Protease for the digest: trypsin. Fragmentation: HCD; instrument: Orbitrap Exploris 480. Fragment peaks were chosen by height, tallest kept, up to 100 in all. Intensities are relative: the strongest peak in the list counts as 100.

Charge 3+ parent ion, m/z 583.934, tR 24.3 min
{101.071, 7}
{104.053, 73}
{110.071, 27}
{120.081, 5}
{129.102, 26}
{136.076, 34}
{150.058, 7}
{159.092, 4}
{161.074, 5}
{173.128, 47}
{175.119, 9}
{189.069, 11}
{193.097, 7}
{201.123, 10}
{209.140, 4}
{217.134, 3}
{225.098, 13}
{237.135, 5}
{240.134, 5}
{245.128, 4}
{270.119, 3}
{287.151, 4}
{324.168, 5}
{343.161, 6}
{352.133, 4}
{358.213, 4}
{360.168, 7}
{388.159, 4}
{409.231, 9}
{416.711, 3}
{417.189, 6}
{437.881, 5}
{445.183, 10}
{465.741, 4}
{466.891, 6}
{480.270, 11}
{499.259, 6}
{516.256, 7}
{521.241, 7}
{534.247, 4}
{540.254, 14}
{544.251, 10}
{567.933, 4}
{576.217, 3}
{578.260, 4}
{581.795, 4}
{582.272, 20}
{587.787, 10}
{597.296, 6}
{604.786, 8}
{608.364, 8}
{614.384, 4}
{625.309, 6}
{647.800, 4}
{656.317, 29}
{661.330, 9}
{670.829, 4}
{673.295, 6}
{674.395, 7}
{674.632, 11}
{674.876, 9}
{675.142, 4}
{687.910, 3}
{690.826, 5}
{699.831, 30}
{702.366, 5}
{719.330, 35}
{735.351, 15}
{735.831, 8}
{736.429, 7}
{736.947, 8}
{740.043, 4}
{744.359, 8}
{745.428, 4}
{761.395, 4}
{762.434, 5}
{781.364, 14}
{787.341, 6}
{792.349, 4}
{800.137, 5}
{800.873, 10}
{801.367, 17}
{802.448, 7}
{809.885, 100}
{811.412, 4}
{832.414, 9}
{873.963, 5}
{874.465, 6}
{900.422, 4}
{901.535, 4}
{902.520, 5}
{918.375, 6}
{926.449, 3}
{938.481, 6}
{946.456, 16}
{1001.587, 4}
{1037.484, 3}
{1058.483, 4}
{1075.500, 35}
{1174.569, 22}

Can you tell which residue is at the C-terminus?
Methionine [M].

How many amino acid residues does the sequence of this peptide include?
Residue count: 14.

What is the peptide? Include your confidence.
#1 MGYSHVENLHRFEM (0.99)

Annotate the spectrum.
y(1)	150.058
y(4)	582.272
y(5)	719.330
y(5)^2	360.168
y(6)	832.414
y(6)^2	416.711
y(7)	946.456
y(8)	1075.500
y(9)	1174.569
y(9)^2	587.787
y(10)^2	656.317
y(11)^2	699.831
y(11)^3	466.891
y(12)^2	781.364
y(12)^3	521.241
y(13)^3	540.254
b(2)	189.069
b(3)	352.133
b(8)	918.375
b(13)^2	800.873
y(10)-17^2	647.800
y(11)-18^2	690.826
y(13)-17^2	801.367
a(2)	161.074
precursor-17^3	578.260
HV-28 internal	209.140
SH internal	225.098
HV internal	237.135
SHV internal	324.168
VEN internal	343.161
YSH internal	388.159
GYSH internal	445.183
imm M	104.053
imm H	110.071
imm F	120.081
imm Y	136.076
Further peaks fit a co-eluting peptide: SIQWLGNRDKNKPFLLVVGHKAPHR (5+), giving y(1) 175.119, b(2) 201.123, y(3) 409.231, y(4) 480.270, y(5) 608.364, y(7) 802.448